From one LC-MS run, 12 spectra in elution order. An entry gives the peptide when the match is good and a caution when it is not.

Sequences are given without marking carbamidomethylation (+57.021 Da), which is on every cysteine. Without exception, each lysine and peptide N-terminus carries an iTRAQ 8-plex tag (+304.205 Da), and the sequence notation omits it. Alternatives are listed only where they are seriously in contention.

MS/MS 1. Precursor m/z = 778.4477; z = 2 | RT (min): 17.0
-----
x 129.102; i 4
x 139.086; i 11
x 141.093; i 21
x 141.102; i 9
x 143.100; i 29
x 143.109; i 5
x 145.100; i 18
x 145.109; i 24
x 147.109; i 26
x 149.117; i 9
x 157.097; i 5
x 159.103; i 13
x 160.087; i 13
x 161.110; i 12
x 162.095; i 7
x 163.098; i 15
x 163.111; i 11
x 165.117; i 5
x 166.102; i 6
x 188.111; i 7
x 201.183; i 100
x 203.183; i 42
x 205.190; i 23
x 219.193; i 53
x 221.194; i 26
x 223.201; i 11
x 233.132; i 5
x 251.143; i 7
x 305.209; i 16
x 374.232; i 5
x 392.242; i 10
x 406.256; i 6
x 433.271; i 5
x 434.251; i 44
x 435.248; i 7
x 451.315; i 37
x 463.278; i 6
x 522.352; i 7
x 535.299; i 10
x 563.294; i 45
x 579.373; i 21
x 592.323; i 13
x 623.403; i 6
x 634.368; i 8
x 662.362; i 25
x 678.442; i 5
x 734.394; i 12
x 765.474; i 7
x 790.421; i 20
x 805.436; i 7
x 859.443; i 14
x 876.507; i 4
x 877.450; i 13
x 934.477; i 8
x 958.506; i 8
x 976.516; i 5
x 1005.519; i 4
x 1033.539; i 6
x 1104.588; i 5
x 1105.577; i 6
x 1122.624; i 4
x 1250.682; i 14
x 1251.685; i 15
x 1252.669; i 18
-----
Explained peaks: 451.315: y1 +K, 522.352: y2 +A, 579.373: y3 +G, 678.442: y4 +V, 765.474: y5 +S, 434.251: b1 +E, 563.294: b2 +E, 662.362: b3 +V, 790.421: b4 +Q, 877.450: b5 +S, 976.516: b6 +V, 1033.539: b7 +G, 374.232: y5-H2O^2+, 876.507: y6-NH3, 859.443: b5-H2O, 958.506: b6-H2O, 406.256: a1, 535.299: a2, 634.368: a3, 305.209: tag ion
Interpretation: EEVQSVGAK with an M+1 precursor, probability 99%
Protein match: proton-translocating NAD(P)(+) transhydrogenase (MAE_61960, B0JKG4)
Protein positions: 204-212

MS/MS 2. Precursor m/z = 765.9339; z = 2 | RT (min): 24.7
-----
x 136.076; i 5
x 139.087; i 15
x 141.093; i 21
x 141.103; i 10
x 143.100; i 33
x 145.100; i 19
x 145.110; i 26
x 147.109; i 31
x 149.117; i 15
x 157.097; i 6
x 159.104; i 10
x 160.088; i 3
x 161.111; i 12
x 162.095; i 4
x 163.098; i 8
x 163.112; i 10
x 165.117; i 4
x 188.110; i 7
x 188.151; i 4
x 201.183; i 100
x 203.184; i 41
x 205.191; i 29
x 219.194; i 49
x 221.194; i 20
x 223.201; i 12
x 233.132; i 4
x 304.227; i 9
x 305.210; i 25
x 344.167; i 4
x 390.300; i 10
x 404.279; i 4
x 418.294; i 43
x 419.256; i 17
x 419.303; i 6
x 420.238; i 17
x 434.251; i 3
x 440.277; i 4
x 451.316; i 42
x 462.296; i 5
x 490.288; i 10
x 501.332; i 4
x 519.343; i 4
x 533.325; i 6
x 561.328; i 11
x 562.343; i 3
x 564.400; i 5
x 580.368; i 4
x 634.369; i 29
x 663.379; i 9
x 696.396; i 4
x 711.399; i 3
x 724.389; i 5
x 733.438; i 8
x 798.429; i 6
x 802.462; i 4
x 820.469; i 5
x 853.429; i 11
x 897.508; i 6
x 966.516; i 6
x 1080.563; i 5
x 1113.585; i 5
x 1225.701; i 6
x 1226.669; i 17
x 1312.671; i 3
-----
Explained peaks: 451.316: y1 +K, 580.368: y2 +Q[Deamidated], 711.399: y3 +M, 798.429: y4 +S, 897.508: y5 +V, 1113.585: y7 +TD, 418.294: b1 +L, 519.343: b2 +T, 634.369: b3 +D, 733.438: b4 +V, 820.469: b5 +S, 1080.563: b7 +MQ[Deamidated], 501.332: b2-H2O, 802.462: b5-H2O, 390.300: a1, 305.210: tag ion
Interpretation: LTDVSMQ[Deamidated]K, probability 99%
Protein match: RNA-binding S4 (MAE_24350, B0JHA5)
Protein positions: 54-61

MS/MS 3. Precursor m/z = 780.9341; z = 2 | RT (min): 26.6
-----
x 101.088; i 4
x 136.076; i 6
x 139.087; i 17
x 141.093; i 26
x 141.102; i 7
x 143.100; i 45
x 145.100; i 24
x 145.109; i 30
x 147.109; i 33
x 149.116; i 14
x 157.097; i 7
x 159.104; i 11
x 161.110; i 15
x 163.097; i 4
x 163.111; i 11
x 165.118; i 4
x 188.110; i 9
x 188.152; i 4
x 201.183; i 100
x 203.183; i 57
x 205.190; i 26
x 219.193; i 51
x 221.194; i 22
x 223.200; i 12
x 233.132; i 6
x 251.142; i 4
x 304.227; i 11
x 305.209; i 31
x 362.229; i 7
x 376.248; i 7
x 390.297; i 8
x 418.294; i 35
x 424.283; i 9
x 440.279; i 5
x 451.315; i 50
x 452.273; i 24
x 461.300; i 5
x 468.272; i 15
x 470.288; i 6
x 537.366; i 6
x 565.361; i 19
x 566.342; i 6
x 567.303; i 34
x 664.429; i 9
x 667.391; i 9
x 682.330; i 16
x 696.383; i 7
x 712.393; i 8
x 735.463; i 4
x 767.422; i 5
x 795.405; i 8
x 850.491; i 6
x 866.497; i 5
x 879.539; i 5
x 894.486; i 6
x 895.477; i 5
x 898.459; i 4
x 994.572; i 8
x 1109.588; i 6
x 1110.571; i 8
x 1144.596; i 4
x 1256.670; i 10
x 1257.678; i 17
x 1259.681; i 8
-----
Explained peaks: 451.315: y1 +K, 566.342: y2 +D, 667.391: y3 +T, 879.539: y5 +LV, 440.279: y5^2+, 994.572: y6 +D, 1109.588: y7 +N[Deamidated], 452.273: b1 +F, 567.303: b2 +N[Deamidated], 682.330: b3 +D, 795.405: b4 +L, 894.486: b5 +V, 1110.571: b7 +TD, 424.283: a1, 767.422: a4, 305.209: tag ion
Interpretation: FN[Deamidated]DLVTDK, probability 99%
Protein match: 6,7-dimethyl-8-ribityllumazine synthase (ribH, B0JLM0)
Protein positions: 24-31

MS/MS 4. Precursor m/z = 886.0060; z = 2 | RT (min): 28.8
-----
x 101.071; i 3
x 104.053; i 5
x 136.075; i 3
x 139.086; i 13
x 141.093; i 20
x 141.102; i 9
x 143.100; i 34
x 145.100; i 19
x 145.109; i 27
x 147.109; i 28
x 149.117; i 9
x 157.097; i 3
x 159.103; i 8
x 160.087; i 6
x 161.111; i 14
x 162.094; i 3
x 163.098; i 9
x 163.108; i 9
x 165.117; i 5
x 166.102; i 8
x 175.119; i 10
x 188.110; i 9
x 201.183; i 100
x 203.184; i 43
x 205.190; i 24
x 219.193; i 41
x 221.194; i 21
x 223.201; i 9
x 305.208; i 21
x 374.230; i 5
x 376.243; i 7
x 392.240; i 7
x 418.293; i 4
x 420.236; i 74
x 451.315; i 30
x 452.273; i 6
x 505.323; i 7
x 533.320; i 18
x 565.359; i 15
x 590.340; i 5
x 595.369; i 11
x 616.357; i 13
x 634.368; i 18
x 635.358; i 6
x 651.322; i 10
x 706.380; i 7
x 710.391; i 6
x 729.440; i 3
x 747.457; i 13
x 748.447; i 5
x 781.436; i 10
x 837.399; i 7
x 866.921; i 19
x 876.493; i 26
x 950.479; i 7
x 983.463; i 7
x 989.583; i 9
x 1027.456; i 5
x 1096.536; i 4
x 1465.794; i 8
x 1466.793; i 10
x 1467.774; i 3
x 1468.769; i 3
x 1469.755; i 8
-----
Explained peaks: 451.315: y1 +K, 565.359: y2 +N, 781.436: y4 +SE, 420.236: b1 +D, 533.320: b2 +L, 634.368: b3 +T, 747.457: b4 +L, 876.493: b5 +E, 989.583: b6 +I, 616.357: b3-H2O, 729.440: b4-H2O, 392.240: a1, 505.323: a2
Interpretation: DLTLEISENK with an M+1 precursor, probability 99%
Protein match: Phenylalanine--tRNA ligase beta subunit (pheT, B0JNE3)
Protein positions: 204-213

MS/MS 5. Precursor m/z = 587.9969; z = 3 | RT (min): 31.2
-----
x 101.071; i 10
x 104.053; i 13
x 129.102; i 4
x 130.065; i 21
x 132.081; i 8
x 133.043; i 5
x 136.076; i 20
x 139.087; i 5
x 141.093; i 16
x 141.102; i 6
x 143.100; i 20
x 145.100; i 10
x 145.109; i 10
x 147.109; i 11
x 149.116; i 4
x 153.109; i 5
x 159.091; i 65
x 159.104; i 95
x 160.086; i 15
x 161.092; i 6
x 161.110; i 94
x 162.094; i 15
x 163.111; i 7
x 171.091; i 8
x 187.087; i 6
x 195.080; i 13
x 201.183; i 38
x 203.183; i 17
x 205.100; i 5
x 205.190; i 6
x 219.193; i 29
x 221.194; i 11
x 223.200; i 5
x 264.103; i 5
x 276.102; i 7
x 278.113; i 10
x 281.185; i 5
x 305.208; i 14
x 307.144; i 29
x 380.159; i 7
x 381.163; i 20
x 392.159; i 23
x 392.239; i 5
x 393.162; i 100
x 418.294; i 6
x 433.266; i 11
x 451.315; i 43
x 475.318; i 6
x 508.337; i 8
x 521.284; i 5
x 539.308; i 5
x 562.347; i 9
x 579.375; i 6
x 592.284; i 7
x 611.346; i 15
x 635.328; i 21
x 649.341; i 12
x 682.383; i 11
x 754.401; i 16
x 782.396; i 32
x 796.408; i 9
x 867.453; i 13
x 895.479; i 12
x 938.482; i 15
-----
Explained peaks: 451.315: y1 +K, 579.375: y2 +Q, 433.266: b1 +Q, 649.341: b3 +SE, 796.408: b4 +F, 867.453: b5 +A, 938.482: b6 +A, 562.347: y2-NH3, 101.071: Q immonium, 104.053: M immonium, 305.208: tag ion
Interpretation: QSEFAAMIQK with an M+1 precursor, probability 90%
Protein match: HEAT domain protein repeat-containing protein (MAE_07920, B0JQF5)
Protein positions: 169-178

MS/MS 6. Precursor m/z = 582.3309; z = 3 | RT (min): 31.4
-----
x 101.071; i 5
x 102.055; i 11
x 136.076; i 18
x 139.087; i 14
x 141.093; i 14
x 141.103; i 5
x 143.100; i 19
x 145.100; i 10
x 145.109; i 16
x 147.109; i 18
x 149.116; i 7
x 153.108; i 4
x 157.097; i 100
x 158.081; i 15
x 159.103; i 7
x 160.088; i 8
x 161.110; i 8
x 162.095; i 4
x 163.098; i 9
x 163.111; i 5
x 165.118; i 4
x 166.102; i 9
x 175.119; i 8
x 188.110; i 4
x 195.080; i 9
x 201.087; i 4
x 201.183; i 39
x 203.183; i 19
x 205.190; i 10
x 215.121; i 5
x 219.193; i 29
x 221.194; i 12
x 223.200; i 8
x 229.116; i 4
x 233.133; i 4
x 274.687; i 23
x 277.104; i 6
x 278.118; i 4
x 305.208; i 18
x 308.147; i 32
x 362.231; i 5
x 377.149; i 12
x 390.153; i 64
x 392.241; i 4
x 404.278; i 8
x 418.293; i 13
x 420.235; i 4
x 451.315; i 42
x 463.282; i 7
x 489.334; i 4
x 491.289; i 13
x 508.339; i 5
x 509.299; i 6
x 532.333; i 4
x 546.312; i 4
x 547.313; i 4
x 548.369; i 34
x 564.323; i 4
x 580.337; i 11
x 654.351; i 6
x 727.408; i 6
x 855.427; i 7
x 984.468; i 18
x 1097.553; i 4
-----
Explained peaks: 451.315: y1 +K, 548.369: y2 +P, 274.687: y2^2+, 491.289: b1 +W, 654.351: b2 +Y, 855.427: b4 +SN, 984.468: b5 +E, 1097.553: b6 +L, 102.055: E immonium, 136.076: Y immonium, 305.208: tag ion
Interpretation: WYSNELVPK with an M+1 precursor, probability 99%
Protein match: Uncharacterized protein (MAE_31860, B0JLI4)
Protein positions: 33-41

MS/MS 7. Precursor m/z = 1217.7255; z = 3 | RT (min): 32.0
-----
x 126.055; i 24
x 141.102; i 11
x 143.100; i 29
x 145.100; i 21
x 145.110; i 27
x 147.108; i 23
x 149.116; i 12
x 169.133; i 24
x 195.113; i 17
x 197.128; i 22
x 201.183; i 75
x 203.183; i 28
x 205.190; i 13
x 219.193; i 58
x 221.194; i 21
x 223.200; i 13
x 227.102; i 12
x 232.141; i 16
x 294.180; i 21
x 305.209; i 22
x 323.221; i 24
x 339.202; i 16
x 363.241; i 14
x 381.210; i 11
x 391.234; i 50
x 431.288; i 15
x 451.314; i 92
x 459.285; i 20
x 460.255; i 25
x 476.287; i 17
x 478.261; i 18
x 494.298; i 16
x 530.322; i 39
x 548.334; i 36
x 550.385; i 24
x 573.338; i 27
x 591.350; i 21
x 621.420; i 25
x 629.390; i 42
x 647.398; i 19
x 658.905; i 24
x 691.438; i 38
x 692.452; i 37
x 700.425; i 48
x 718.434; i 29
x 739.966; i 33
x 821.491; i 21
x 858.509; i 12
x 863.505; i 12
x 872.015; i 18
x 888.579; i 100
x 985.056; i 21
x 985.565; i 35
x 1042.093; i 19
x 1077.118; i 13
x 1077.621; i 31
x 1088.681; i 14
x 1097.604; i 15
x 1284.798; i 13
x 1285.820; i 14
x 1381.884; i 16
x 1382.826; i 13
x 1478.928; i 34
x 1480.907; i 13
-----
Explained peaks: 451.314: y1 +K, 550.385: y2 +V, 621.420: y3 +A, 692.452: y4 +A, 888.579: y6 +PV, 1088.681: y8 +SI, 1284.798: y10 +PV, 1381.884: y11 +P, 691.438: y11^2+, 1478.928: y12 +P, 739.966: y12^2+, 459.285: b2-H2O, 294.180: internal PPV, 339.202: internal PVAA, 381.210: internal PPVS, 391.234: internal PPPV, 478.261: internal PPPVS, 494.298: internal PPVSI, 591.350: internal PPPVSI
Interpretation: TATAAPSKPVETPEIAPPPVSIPVAAVK, probability 90%
Protein match: Dihydrolipoamide acetyltransferase component of pyruvate dehydrogenase complex (MAE_59640, B0JJ78)
Protein positions: 92-119

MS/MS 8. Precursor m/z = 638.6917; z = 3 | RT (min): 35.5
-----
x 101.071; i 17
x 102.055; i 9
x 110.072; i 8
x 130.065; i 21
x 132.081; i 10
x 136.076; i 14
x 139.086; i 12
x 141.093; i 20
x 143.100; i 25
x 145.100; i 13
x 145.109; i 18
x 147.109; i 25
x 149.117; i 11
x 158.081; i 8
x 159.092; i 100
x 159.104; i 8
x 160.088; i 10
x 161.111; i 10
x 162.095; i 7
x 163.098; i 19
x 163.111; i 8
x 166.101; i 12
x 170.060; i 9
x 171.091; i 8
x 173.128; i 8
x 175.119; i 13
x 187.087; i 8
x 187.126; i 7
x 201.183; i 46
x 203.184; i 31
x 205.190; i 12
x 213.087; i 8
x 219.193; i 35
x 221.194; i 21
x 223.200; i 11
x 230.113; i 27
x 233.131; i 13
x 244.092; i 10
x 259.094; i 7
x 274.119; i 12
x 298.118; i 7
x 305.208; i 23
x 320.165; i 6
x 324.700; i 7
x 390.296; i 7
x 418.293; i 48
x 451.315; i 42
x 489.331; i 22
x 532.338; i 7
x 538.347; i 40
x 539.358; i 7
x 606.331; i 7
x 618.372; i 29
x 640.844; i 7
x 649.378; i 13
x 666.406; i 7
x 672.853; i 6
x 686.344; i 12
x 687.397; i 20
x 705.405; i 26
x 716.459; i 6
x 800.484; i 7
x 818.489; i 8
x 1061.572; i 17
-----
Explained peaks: 451.315: y1 +K, 538.347: y2 +S, 666.406: y3 +Q, 418.293: b1 +L, 489.331: b2 +A, 618.372: b3 +E, 705.405: b4 +S, 818.489: b5 +L, 1061.572: b7 +QD, 649.378: y3-NH3, 324.700: y3-H2O^2+, 687.397: b4-H2O, 800.484: b5-H2O, 390.296: a1, 101.071: Q immonium, 102.055: E immonium, 159.092: W immonium, 305.208: tag ion
Interpretation: LAESLQDWQSK with an M+1 precursor, probability 99%
Protein match: Tetratricopeptide repeat protein (MAE_20820, B0JXS7)
Protein positions: 468-478

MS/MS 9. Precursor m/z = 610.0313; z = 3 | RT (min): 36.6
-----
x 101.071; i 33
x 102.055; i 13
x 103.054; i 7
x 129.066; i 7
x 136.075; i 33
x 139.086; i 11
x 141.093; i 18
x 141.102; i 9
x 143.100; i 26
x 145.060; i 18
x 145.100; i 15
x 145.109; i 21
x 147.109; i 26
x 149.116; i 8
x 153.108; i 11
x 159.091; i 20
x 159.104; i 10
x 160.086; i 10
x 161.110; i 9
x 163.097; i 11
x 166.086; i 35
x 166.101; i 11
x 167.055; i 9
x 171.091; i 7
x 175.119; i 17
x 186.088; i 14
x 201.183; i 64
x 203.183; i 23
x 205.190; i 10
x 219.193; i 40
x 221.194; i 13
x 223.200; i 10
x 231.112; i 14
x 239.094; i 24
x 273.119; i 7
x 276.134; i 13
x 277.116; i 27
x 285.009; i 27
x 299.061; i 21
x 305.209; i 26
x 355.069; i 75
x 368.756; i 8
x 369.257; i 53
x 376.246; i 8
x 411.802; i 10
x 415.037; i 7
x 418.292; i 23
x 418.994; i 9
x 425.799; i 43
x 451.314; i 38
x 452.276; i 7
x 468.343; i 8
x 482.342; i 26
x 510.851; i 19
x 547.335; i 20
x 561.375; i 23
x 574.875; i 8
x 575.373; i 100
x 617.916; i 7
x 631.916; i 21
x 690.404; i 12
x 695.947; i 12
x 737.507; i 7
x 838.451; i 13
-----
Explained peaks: 166.086: y1 +F, 737.507: b1 +K, 369.257: b1^2+, 425.799: b2^2+ +I, 482.342: b3^2+ +L, 510.851: b4^2+ +G, 575.373: b5^2+ +E, 631.916: b6^2+ +I, 695.947: b7^2+ +Q, 276.134: y2-H2O, 277.116: y2-NH3, 273.119: internal QSG, 101.071: Q immonium, 102.055: E immonium, 305.209: tag ion
Interpretation: KILGEIQSGQF, probability 99%
Protein match: Ketol-acid reductoisomerase (NADP(+)) (ilvC, B0JRP2)
Protein positions: 277-287
Peptide ends: one end was not made by the enzyme

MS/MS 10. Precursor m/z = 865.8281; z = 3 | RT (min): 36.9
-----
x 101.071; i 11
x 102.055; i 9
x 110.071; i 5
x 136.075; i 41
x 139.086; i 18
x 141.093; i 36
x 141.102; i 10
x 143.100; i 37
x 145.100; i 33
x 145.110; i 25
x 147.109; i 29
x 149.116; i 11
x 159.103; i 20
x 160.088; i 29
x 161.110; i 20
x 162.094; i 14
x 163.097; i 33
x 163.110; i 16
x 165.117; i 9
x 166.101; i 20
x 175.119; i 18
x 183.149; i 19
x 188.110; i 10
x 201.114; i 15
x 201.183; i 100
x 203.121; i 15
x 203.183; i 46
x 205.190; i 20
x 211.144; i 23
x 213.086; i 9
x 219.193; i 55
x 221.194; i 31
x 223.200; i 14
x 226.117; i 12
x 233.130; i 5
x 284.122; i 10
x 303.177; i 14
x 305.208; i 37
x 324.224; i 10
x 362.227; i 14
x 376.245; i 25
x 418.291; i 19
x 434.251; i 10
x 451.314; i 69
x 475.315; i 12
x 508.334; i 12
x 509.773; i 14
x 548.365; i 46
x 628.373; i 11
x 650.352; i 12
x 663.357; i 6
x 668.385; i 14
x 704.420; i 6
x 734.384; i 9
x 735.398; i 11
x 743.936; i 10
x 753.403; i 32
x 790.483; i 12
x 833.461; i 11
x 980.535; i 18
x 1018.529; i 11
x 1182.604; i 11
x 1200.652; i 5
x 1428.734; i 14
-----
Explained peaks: 451.314: y1 +K, 548.365: y2 +P, 790.483: y4 +IE, 663.357: b3 +TQE, 734.384: b4 +A, 833.461: b5 +V, 1018.529: b7 +QG, 101.071: Q immonium, 102.055: E immonium, 136.075: Y immonium, 305.208: tag ion
Interpretation: TQEAVQGYIGEPLLIEPK with an M+2 precursor, probability 70%; else another sequence or form, probability 30%

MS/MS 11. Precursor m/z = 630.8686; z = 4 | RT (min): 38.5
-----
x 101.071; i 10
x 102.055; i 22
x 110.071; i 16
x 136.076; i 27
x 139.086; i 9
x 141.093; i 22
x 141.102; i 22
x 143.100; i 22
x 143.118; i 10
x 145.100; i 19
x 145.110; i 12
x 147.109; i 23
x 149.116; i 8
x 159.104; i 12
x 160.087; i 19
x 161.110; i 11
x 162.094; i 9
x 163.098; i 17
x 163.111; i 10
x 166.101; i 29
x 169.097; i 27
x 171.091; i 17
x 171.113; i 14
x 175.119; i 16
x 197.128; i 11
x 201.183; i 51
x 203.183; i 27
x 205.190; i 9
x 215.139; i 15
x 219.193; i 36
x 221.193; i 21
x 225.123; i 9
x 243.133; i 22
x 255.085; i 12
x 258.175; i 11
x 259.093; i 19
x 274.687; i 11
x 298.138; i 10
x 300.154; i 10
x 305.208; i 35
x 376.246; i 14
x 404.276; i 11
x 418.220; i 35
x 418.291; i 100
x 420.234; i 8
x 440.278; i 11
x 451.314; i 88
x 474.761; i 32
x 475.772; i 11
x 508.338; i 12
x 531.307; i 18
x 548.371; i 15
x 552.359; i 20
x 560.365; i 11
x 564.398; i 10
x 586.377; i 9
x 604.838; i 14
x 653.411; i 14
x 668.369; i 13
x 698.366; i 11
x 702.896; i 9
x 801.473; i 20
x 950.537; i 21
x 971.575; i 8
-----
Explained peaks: 451.314: y1 +K, 552.359: y2 +T, 653.411: y3 +T, 950.537: y6 +PAE, 475.772: y6^2+, 418.291: b1 +L, 586.377: b3 +PA, 801.473: b5 +SQ, 971.575: b7 +IG, 298.138: internal PAE, 300.154: internal GLE, 101.071: Q immonium, 102.055: E immonium, 305.208: tag ion
Interpretation: LPASQIGLEIEIPAETTK with an M+2 precursor, probability 90%
Protein match: Trigger factor (tig, B0JL93)
Protein positions: 8-25

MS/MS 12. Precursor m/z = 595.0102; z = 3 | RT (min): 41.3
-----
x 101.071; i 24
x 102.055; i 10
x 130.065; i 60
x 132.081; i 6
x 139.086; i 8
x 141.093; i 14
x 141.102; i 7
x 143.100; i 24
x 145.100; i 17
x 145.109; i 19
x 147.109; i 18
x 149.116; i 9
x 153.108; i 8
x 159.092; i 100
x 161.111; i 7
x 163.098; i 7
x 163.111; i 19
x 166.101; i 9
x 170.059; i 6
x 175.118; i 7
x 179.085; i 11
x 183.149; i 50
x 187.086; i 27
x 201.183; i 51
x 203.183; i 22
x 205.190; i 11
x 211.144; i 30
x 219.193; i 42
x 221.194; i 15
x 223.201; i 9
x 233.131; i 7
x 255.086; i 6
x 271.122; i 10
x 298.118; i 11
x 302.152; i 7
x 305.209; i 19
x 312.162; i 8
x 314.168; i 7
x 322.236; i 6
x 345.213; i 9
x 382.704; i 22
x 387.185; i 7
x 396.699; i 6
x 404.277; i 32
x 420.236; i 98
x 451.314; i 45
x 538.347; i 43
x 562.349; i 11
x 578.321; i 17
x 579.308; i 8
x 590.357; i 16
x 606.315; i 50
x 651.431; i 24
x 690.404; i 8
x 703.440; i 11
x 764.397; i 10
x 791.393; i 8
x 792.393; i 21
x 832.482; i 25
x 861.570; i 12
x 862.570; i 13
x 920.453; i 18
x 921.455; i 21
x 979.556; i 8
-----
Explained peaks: 451.314: y1 +K, 538.347: y2 +S, 651.431: y3 +L, 861.570: y5 +PL, 420.236: b1 +D, 606.315: b2 +W, 792.393: b3 +W, 920.453: b4 +Q, 578.321: a2, 764.397: a3, 101.071: Q immonium, 159.092: W immonium, 305.209: tag ion, 862.570: y5 isotope, 921.455: b4 isotope
Interpretation: DWWQPLLSK with an M+2 precursor, probability 99%
Protein match: dTDP-glucose 4,6-dehydratase (rfbB, B0JI19)
Protein positions: 339-347

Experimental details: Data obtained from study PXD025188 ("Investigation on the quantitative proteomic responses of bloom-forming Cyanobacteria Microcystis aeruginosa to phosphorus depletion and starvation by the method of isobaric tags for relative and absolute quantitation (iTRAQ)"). The specimen is from Microcystis aeruginosa. Sample conditions: strain: FACHB-905; material: cells; medium: BG-11 with varied phosphorus; time: 7 days; mixed conditions: phosphorus 5.4 mg/L (2 replicates), 0.054 mg/L (3 replicates), 0 mg/L (3 replicates); fraction: SCX fraction 7. The proteins had been digested by trypsin. Spectra were acquired by HCD fragmentation; the instrument was Q Exactive HF.